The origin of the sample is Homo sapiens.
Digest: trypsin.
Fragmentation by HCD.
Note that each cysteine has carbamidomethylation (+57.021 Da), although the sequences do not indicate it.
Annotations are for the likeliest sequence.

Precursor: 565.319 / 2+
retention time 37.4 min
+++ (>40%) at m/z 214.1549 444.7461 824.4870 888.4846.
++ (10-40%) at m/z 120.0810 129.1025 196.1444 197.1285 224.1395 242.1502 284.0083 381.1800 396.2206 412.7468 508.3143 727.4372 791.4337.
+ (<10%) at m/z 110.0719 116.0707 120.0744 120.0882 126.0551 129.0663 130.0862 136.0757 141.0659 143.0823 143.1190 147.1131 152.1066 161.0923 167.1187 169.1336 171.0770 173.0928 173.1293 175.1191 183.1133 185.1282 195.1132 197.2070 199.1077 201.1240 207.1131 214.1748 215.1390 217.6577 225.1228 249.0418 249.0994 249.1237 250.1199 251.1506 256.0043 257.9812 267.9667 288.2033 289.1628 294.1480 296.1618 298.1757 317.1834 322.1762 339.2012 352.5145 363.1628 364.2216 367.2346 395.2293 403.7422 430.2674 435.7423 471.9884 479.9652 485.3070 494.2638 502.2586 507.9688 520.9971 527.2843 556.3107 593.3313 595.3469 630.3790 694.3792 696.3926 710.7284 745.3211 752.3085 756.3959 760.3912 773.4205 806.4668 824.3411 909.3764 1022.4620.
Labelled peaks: y1 = 147.1131, y2 = 294.1480, y3 = 381.1800, y4 = 494.2638, y5 = 593.3313, y6 = 694.3792, y7 = 791.4337, y7(2+) = 396.2206, y8 = 888.4846, y8(2+) = 444.7461, b2 = 242.1502, b3 = 339.2012, y1-18 = 129.1025, y1-17 = 130.0862, y3-64 = 317.1834, y4-64 = 430.2674, y6-64 = 630.3790, y7-64 = 727.4372, y7-18 = 773.4205, y7-64(2+) = 364.2216, y8-64 = 824.4870, y8-64(2+) = 412.7468, y8-18(2+) = 435.7423, b2-18 = 224.1395, b2-17 = 225.1228, b3-17 = 322.1762, a2 = 214.1549, p-18(2+) = 556.3107, internal-PP-28 = 167.1187, internal-TV-28 = 173.1293, internal-TV-18 = 183.1133, internal-PP = 195.1132, internal-PT = 199.1077, internal-TV = 201.1240, internal-PPT = 296.1618, internal-PTV = 298.1757, internal-PPTV = 395.2293, internal-PPTVI = 508.3143, internal-PPTVIS = 595.3469
Top candidate: QLPPTVISM[+15.9949]K
Confidence: very high
Also possible: nothing close
Chemical formula: C50H88N12O15S
Theoretical neutral mass: 1128.6213 Da
Share of listed intensity explained: 71%
Bonds covered: 8 of 9
Observed mass: 1128.623 Da
Order not fixed by the main ion series: Q1-L2